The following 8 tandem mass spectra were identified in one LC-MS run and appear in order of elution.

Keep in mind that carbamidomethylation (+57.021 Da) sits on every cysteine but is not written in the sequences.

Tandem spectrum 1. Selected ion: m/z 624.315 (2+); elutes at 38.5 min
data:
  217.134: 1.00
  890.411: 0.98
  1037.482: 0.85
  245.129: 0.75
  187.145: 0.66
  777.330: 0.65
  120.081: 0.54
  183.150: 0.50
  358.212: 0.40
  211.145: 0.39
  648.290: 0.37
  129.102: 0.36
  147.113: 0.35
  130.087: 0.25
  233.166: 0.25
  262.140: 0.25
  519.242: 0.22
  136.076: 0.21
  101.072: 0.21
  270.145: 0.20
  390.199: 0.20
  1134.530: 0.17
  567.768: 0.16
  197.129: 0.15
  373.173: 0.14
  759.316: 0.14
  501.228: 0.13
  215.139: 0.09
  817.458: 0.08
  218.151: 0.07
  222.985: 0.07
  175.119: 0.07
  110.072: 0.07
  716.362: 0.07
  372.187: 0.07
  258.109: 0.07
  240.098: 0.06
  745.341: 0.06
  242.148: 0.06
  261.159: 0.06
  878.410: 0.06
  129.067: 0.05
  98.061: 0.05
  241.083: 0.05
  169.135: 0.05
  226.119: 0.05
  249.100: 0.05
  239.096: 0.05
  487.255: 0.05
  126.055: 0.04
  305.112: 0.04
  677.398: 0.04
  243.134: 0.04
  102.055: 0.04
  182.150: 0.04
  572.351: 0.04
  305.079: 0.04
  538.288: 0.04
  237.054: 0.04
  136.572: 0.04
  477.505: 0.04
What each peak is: 147.11 y1, 262.14 y2, 390.20 y3, 519.24 y4, 648.29 y5, 777.33 y6, 890.41 y7, 1037.48 y8, 1134.53 y9, 567.77 y9²⁺, 211.15 b2, 358.21 b3, 129.10 y1-H2O, 130.09 y1-NH3, 372.19 y3-H2O, 373.17 y3-NH3, 501.23 y4-H2O, 759.32 y6-H2O, 183.15 a2, 215.14 internal LE-CO, 217.13 internal PF-CO, 233.17 internal FL-CO, 240.10 internal EQ-H2O, 243.13 internal LE, 245.13 internal PF, 258.11 internal EQ, 261.16 internal FL, 487.26 internal PFLE, 745.34 internal PFLEEE, 101.07 Q immonium, 102.06 E immonium, 120.08 F immonium
Peptide matches: {"LPFLEEEQDK": "very strong"}
Intensity explained: 80%
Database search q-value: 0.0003

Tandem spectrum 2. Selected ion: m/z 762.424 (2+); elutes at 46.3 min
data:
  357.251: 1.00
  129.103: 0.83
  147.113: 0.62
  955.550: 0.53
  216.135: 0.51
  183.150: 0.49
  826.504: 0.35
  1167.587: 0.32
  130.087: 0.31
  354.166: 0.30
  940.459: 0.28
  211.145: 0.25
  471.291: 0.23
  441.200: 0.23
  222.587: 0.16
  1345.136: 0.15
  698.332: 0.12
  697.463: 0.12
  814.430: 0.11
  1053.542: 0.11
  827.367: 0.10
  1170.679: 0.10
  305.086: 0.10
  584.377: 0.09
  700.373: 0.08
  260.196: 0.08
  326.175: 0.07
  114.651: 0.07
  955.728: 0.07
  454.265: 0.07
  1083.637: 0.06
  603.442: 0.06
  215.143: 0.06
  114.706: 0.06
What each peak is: 147.11 y1, 260.20 y2, 357.25 y3, 471.29 y4, 584.38 y5, 697.46 y6, 826.50 y7, 955.55 y8, 1083.64 y9, 1170.68 y10, 354.17 b3, 441.20 b4, 698.33 b6, 827.37 b7, 940.46 b8, 1053.54 b9, 1167.59 b10, 129.10 y1-H2O, 130.09 y1-NH3, 454.27 y4-NH3, 326.18 a3, 183.15 internal PI-CO, 211.15 internal PI, 216.14 internal SK
Peptide matches: {"(-17.03)-QEISKEELLNPIK": "very strong"}
Intensity explained: 89%
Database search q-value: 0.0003

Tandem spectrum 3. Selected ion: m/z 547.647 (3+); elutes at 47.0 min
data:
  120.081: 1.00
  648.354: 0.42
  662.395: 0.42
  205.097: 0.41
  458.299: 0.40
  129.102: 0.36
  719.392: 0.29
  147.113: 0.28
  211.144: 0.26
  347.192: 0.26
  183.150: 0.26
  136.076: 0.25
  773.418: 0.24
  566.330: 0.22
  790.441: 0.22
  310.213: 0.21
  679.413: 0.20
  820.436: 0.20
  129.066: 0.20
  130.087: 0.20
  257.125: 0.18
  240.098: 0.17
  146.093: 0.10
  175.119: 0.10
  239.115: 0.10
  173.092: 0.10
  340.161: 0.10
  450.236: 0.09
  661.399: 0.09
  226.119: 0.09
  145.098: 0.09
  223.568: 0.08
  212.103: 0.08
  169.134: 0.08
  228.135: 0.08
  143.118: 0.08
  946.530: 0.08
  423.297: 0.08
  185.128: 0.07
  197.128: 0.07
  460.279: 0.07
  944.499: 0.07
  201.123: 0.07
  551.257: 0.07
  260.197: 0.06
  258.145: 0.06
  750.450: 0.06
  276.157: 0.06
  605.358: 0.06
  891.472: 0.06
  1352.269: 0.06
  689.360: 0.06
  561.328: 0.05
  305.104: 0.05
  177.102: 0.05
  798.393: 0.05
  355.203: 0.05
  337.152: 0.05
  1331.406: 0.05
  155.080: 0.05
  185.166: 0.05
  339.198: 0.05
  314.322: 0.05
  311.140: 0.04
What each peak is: 147.11 y1, 276.16 y2, 347.19 y3, 460.28 y4, 561.33 y5, 648.35 y6, 719.39 y7, 820.44 y8, 891.47 y9, 257.13 b2, 566.33 b5, 679.41 b6, 750.45 b7, 129.10 y1-H2O, 130.09 y1-NH3, 258.15 y2-H2O, 944.50 y10-H2O, 239.12 b2-H2O, 240.10 b2-NH3, 337.15 b3-NH3, 450.24 b4-NH3, 661.40 b6-H2O, 662.40 b6-NH3, 310.21 internal PLV, 423.30 internal PLVL
Peptide matches: {"QQPLVLAATASTIAEK": "very strong"}
Intensity explained: 45%
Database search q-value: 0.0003

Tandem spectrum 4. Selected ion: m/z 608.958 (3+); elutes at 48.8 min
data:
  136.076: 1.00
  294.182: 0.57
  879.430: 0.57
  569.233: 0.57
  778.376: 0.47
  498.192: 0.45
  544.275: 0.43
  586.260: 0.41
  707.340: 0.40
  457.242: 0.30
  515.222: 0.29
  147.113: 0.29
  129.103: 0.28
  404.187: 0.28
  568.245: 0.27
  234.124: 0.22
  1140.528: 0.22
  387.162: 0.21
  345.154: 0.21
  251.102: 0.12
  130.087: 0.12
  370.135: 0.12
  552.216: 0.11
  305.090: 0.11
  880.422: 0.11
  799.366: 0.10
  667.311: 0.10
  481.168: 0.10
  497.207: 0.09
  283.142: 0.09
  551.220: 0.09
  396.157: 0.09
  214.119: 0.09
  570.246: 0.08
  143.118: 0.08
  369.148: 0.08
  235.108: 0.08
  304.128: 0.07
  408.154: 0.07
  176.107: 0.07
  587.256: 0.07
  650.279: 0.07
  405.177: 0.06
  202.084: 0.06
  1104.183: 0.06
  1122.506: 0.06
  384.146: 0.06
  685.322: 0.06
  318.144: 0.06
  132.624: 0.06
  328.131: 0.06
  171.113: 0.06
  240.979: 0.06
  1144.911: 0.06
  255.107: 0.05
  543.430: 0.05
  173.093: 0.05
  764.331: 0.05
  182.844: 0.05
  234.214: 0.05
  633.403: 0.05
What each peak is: 147.11 y1, 294.18 y2, 457.24 y3, 544.28 y4, 707.34 y5, 778.38 y6, 879.43 y7, 1140.53 y9, 387.16 b4, 515.22 b5, 586.26 b6, 685.32 b7, 799.37 b8, 129.10 y1-H2O, 130.09 y1-NH3, 255.11 b3-H2O, 369.15 b4-H2O, 370.14 b4-NH3, 497.21 b5-H2O, 498.19 b5-NH3, 568.25 b6-H2O, 569.23 b6-NH3, 667.31 b7-H2O, 143.12 internal AV-CO, 171.11 internal AV, 173.09 internal TA, 202.08 internal SN, 214.12 internal VN, 235.11 internal AY, 251.10 internal YS, 136.08 Y immonium
Peptide matches: {"QGSNQAVNFTAYSYFK": "very strong"}
Intensity explained: 75%
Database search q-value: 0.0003

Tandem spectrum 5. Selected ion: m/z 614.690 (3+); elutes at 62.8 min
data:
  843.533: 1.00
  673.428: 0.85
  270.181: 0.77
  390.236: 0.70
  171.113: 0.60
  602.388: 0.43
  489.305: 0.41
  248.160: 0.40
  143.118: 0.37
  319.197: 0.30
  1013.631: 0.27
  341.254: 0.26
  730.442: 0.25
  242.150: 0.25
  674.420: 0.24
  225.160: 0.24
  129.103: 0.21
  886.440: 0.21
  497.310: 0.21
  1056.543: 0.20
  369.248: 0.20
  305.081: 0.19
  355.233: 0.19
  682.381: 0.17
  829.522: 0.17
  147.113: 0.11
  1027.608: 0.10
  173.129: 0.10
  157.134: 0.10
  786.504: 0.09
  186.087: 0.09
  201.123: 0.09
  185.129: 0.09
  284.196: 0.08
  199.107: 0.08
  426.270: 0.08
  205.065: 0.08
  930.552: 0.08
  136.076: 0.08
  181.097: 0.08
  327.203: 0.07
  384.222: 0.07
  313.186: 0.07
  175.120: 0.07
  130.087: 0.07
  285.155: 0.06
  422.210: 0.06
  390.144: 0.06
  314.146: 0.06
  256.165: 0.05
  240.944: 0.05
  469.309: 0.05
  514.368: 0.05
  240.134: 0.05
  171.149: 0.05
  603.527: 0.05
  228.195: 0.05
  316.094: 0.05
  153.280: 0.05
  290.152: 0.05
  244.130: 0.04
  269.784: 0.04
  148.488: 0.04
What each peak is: 147.11 y1, 248.16 y2, 319.20 y3, 390.24 y4, 489.31 y5, 602.39 y6, 673.43 y7, 786.50 y8, 843.53 y9, 1013.63 y11, 171.11 b2, 270.18 b3, 369.25 b4, 426.27 b5, 497.31 b6, 682.38 b8, 886.44 b10, 1056.54 b12, 129.10 y1-H2O, 130.09 y1-NH3, 143.12 a2, 341.25 a4, 157.13 internal IA-CO, 185.13 internal IA, 186.09 internal GQ, 205.07 internal M(+15.99)G, 242.15 internal GIA, 244.13 internal AAT, 256.17 internal GVV, 284.20 internal LGI, 285.16 internal VGAG, 313.19 internal GVVG, 314.15 internal GAGQ, 327.20 internal VVGA, 355.23 internal LGIA, 390.14 internal GQM(+15.99)G
Peptide matches: {"LGVVGAGQM(+15.99)GLGIALVAATK": "very strong"}
Intensity explained: 79%
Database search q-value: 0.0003

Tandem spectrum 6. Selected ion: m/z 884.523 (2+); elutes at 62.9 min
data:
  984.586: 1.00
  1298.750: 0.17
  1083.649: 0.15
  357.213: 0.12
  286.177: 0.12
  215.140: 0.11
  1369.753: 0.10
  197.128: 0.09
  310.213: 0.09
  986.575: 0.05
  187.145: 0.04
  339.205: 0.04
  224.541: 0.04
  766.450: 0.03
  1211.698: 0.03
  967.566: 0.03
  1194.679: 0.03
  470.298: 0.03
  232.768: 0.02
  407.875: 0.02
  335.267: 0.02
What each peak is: 984.59 y9, 1083.65 y10, 1211.70 y11, 1298.75 y12, 1369.75 y13, 215.14 b2, 470.30 b5, 967.57 y9-NH3, 1194.68 y11-NH3, 197.13 b2-H2O, 310.21 b3-H2O, 766.45 b8-H2O, 187.15 a2, 286.18 internal TLA, 357.21 internal TLAA
Peptide matches: {"ITLAASQVPGINTLITR": "strong"}
Intensity explained: 92%
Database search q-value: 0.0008

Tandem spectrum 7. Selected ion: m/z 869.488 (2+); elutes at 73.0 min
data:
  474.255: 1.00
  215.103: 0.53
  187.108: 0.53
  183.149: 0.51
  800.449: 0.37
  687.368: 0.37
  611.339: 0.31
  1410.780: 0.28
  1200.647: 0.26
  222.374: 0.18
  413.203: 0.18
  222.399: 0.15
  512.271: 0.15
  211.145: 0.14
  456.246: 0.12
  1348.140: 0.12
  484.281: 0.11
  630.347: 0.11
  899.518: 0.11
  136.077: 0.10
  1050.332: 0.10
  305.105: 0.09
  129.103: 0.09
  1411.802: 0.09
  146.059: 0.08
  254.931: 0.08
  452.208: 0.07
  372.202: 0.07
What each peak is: 474.26 y4, 630.35 y6, 687.37 y7, 800.45 y8, 899.52 y9, 1200.65 y12, 1410.78 y14, 215.10 b2, 129.10 y1-H2O, 456.25 y4-H2O, 187.11 a2, 183.15 internal LP-CO, 211.15 internal LP, 413.20 internal PLSD, 512.27 internal PLSDV, 611.34 internal PLSDVV
Peptide matches: {"DVLPLSDVVIGGVPTEK": "very strong"}
Intensity explained: 80%
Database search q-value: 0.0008

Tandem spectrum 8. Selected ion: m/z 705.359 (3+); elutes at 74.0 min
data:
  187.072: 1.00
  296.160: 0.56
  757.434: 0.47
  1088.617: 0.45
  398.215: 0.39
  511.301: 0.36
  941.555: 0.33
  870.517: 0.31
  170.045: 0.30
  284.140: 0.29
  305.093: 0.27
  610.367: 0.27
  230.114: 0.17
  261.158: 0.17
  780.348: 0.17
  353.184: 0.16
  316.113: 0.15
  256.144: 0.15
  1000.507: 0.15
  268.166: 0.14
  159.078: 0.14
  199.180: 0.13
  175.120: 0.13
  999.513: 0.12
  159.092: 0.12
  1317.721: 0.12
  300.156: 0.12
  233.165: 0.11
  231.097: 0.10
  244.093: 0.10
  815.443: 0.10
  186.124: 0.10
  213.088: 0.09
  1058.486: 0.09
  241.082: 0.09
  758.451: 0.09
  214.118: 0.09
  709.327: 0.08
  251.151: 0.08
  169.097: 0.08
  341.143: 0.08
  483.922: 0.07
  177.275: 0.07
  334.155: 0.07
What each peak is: 261.16 y2, 398.22 y3, 511.30 y4, 610.37 y5, 757.43 y6, 870.52 y7, 941.56 y8, 1088.62 y9, 1317.72 y11, 296.16 b3, 353.18 b4, 268.17 a3, 159.08 internal GE-CO, 187.07 internal GE, 213.09 internal ET-H2O, 230.11 internal TQ, 231.10 internal ET, 244.09 internal GEG, 251.15 internal LH, 300.16 internal LGE, 316.11 internal EGE
Peptide matches: {"(-17.03)-QALGEGEETQFAIFVLHNK": "very strong"}
Intensity explained: 66%
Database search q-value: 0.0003

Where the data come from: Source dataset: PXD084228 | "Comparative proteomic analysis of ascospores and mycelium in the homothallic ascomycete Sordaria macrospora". The material is from Sordaria macrospora. Mycelium (liquid SWG, 4 days) or ascospores (solid SWG, 9-12 days) ground in liquid nitrogen, lysed; 12% SDS-PAGE lanes cut into 6 slices, in-gel digestion, C18 STAGE tips; nanoLC C18 on Q Exactive HF, data-dependent top-10 HCD. Sample conditions: genotype: wild type; medium: SWG medium. Cleavage enzyme: trypsin. The instrument was Q Exactive HF, and the fragmentation method was HCD.